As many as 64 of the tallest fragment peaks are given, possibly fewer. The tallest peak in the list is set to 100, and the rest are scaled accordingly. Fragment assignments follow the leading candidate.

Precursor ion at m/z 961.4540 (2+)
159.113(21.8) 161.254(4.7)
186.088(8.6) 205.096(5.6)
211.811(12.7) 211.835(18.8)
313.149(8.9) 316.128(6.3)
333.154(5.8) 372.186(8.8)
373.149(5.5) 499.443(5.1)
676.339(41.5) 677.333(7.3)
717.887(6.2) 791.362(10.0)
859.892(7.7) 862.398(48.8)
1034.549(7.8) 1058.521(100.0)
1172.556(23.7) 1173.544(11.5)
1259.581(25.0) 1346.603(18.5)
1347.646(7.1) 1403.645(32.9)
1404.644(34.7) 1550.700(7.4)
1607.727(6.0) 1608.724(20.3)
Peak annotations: y7 (676.339) | y8 (791.362) | y9 (862.398) | y11 (1058.521) | y12 (1172.556) | y13 (1259.581) | y14 (1346.603) | y15 (1403.645) | y16 (1550.700) | y17 (1607.727) | b4 (372.186) | y18-NH3(2+) (859.892) | a2 (159.113) | internal QG (186.088) | internal GF (205.096) | internal QGF (333.154) | y7+i (677.333) | y12+i (1173.544) | y15+i (1404.644)
Hits:
1. SVQGFGSSNPVADNSTAAGR - 0.99
Modifications: none
Elemental formula: C78H124N26O31
Calculated monoisotopic mass: 1920.8926 Da
Precursor error: +0.5 ppm
Explained intensity: 80%
Backbone bonds with an ion: 10 of 19
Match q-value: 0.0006

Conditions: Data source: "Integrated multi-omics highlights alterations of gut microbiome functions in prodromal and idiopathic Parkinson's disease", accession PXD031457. The proteins had been digested by trypsin. These spectra were measured on Q Exactive HF.